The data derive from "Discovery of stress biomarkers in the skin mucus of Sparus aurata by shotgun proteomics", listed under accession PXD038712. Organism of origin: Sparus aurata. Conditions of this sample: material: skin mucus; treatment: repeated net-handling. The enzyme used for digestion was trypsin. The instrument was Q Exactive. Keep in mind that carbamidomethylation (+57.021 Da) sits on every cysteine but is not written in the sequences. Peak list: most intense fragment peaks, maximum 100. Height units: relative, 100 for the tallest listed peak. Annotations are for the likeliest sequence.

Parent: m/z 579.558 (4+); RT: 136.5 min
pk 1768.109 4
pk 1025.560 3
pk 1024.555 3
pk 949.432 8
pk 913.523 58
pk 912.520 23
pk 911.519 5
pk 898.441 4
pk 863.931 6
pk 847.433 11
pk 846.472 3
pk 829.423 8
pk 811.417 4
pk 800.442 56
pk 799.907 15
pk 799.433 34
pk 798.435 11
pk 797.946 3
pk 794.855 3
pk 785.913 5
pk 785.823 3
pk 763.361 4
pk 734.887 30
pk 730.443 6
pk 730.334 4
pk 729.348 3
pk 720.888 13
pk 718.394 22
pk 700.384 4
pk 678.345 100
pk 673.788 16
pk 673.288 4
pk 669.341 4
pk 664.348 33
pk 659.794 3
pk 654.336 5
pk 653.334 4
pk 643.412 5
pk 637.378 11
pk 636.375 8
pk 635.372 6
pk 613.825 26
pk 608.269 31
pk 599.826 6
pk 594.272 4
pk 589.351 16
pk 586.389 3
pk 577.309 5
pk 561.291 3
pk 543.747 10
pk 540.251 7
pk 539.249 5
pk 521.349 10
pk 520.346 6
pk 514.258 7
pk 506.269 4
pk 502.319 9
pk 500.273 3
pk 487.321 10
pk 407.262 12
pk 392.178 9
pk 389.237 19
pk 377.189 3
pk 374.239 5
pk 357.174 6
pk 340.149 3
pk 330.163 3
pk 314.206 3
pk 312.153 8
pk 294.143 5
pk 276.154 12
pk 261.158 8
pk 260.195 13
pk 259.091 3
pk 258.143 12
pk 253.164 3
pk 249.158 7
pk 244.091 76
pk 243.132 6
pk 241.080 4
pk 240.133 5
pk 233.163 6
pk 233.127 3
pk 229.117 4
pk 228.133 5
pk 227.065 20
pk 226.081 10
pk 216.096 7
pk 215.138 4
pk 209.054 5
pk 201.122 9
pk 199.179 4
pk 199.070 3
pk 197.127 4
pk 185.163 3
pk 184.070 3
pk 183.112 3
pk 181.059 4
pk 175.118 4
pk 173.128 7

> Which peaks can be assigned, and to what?
276.154 -> y2 +EK | 389.237 -> y3 +L | 502.319 -> y4 +L | 589.351 -> y5 +S | 718.394 -> y6 +E | 847.433 -> y7 +E | 514.258 -> b4 | 729.348 -> b6 +SQ | 613.825 -> b10(2+) | 678.345 -> b11(2+) +E | 734.887 -> b12(2+) +L | 863.931 -> b14(2+) +EE | 258.143 -> y2-H2O | 700.384 -> y6-H2O | 829.423 -> y7-H2O | 253.164 -> b2-NH3 | 669.341 -> b11-H2O(2+) | 898.441 -> b15-H2O(2+) | 312.153 -> internal ESL-H2O | 314.206 -> internal SLL | 330.163 -> internal ESL

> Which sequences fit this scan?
{"LREDSQLRVEELEESLLEK": 0.99}

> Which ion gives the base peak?
m/z 678.345 is identified as b11(2+), representing the first 11 residues (LREDSQLRVEE), charge 2+.

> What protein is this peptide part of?
Myosin tail domain-containing protein (LOC115593208, A0A671VLB5), residues 774 to 792.